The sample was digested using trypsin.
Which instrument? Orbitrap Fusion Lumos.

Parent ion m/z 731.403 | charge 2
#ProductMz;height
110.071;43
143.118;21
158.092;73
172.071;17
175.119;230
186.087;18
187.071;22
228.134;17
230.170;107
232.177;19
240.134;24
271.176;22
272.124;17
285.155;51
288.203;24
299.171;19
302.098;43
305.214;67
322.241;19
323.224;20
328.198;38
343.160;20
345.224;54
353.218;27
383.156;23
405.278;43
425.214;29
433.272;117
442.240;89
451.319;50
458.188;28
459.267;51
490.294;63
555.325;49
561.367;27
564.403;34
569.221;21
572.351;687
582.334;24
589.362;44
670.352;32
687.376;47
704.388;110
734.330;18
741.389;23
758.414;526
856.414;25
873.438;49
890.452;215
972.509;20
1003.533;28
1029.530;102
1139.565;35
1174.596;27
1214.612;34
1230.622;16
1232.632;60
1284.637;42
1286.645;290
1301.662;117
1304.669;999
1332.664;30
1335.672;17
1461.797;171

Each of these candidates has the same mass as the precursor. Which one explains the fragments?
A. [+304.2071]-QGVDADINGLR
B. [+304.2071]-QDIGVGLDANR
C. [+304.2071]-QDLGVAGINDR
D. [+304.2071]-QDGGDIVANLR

Option: A; peptide: [+304.2071]-QGVDADINGLR.

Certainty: high
Assigned peaks: y1-NH3 = 158.092 | int(NG) = 172.071 | y1 = 175.119 | int(DA) = 187.071 | int(IN) = 228.134 | y2-NH3 = 271.176 | int(GVD) = 272.124 | int(ING) = 285.155 | y2 = 288.203 | int(DAD) = 302.098 | whole tag = 305.214 | y3-NH3 = 328.198 | int(DIN) = 343.160 | y3 = 345.224 | a1 = 405.278 | b1 = 433.272 | y4-NH3 = 442.240 | y4 = 459.267 | b2 = 490.294 | y5-NH3 = 555.325 | a3 = 561.367 | y5 = 572.351 | b3 = 589.362 | y6-NH3 = 670.352 | y6 = 687.376 | b4 = 704.388 | y7-NH3 = 741.389 | y7 = 758.414 | y8-NH3 = 856.414 | y8 = 873.438 | b6 = 890.452 | y9 = 972.509 | b7 = 1003.533 | y10 = 1029.530 | b9 = 1174.596 | parent = 1461.797